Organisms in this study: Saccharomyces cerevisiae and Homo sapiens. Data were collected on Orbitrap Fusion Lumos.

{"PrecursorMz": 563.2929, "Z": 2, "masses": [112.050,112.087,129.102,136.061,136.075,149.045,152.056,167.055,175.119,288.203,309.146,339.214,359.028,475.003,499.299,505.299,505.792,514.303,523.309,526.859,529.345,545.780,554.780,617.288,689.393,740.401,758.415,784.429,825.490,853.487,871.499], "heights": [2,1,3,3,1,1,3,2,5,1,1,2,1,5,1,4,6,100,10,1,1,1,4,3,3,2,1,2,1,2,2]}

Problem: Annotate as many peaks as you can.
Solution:
175.119,y1+ +R
288.203,y2+ +L
689.393,y6+
758.415,y7-H3PO4+
871.499,y8-H3PO4+
339.214,b3-H3PO4+
740.401,b7-H3PO4+
853.487,b8-H3PO4+
514.303,parent-H3PO4++
554.780,parent-NH3++
112.087,imm. R-NH3

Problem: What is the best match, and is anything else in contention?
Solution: RIS(+79.97)NSSLLR (probable, 90%)

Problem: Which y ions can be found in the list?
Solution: y1, y2 and y6.

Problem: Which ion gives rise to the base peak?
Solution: The signal at m/z 514.303 corresponds to parent-H3PO4++, namely the whole peptide after loss of phosphoric acid.

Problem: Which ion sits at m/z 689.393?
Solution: m/z 689.393 corresponds to y6+, i.e. the last 6 residues (NSSLLR), charge 1+.

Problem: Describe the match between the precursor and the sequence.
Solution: The error is +0.8 ppm, given a calculated m/z of 563.2924.